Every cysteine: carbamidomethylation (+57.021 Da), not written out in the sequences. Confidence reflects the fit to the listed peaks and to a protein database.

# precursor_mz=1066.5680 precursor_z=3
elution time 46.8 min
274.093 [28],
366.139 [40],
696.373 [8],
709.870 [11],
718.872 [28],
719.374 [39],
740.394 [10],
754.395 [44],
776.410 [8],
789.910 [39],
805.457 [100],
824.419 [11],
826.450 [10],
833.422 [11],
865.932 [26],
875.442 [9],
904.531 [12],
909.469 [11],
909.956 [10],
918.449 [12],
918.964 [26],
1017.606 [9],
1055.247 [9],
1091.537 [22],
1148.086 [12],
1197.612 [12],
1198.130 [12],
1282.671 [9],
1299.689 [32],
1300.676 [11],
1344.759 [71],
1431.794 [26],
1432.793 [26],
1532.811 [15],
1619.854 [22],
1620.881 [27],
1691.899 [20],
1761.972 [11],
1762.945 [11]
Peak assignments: y7 805.457, y8 904.531, y9 1017.606, y12 1344.759, y13 1431.794, y14 1532.811, y15 1619.854, y17 1761.972, b7 826.450, b12 1299.689, b13^2 718.872, b14^2 754.395, b15^2 789.910, b16^2 833.422, b12-NH3 1282.671, b13-H2O^2 709.870, b16-H2O^2 824.419, b17-NH3^2 875.442, b18-H2O^2 918.449, b18-NH3^2 918.964, b13^2 isotope 719.374, y13 isotope 1432.793
Top candidate: ITNNVQRPGFATHAASTSPTELVPYGLSLR
Reliability: 0.90
PTMs: none
Formula: C141H225N41O44
Precursor mass error: +6.0 ppm
Share of listed intensity explained: 67%
Backbone bonds with an ion: 11 of 29
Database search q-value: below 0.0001
Taxon: Mus musculus
Precursor neutral mass: 3196.682 Da

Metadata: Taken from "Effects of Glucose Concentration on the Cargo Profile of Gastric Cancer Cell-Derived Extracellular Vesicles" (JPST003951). In terms of species, the sample is from Mus musculus. EVs isolated from conditioned media of GAN-KP cells; proteins analysed by LC-MS/MS on a Q Exactive and searched against SwissProt Mus musculus. Enzymatic digestion was performed using trypsin. Instrument of acquisition: Q Exactive.